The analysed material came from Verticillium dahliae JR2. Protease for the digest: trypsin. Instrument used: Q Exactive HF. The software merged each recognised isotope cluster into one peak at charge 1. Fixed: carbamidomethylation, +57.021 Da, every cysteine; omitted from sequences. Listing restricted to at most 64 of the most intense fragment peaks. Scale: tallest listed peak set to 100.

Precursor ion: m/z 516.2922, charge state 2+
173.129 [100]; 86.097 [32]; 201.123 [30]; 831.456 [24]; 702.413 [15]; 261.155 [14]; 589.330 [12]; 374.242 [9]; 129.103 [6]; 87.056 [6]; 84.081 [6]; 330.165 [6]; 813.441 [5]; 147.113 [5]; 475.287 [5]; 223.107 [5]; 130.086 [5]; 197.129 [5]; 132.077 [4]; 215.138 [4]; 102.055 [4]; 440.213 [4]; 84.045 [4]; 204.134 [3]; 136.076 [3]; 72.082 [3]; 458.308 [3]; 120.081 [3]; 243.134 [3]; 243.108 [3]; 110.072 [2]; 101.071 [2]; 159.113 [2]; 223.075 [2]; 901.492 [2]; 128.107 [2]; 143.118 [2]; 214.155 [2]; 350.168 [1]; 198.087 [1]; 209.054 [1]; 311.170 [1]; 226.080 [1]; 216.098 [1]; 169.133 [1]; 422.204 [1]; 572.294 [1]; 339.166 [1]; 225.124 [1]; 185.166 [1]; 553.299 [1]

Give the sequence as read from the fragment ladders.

In neutral form, the 2+ precursor at m/z 516.2922 has a mass of 1030.570 Da.

y fragments, read from the C-terminus, starting with one water and one proton (19.018):
y1 147.113: +128.095 = K
y2 204.134: +57.021 = G
y3 261.155: +57.021 = G
y4 374.242: +113.087 = L/I
y5 475.287: +101.045 = T
y6 589.330: +114.043 = N
y7 702.413: +113.083 = L/I
y8 831.456: +129.043 = E
What remains between the final y ion and the whole peptide (MH+)? 200.12 = tentatively L/I + S, or T + V, order unknown

b ions in order from the N-terminus, measured from a proton (1.007):
b2 201.123: +200.116 = tentatively L/I + S, or T + V, order unknown
b3 330.165: +129.042 = E

These singly charged ions give only part of the sequence: [200.116 Da]ELNTLGGK. Any L could be I.

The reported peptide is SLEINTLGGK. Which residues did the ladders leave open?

SL accounts for the 200.116 gap (calc. 200.116).
Peptide mass: 1030.566 Da (calculated).

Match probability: 0.99
Fragment ions: {"173.129": "a_2", "86.097": "immonium L/I", "201.123": "b_2", "831.456": "y_8", "702.413": "y_7", "261.155": "y_3", "589.330": "y_6", "374.242": "y_4", "129.103": "y_1-H2O", "87.056": "immonium N", "84.081": "immonium K-NH3", "330.165": "b_3", "813.441": "y_8-H2O", "147.113": "y_1", "475.287": "y_5", "130.086": "y_1-NH3", "197.129": "internal-TL-H2O", "215.138": "internal-TL", "102.055": "immonium E", "84.045": "immonium E-H2O", "204.134": "y_2", "243.134": "internal-LE", "198.087": "internal-NT-H2O", "216.098": "internal-NT", "225.124": "internal-LE-H2O"}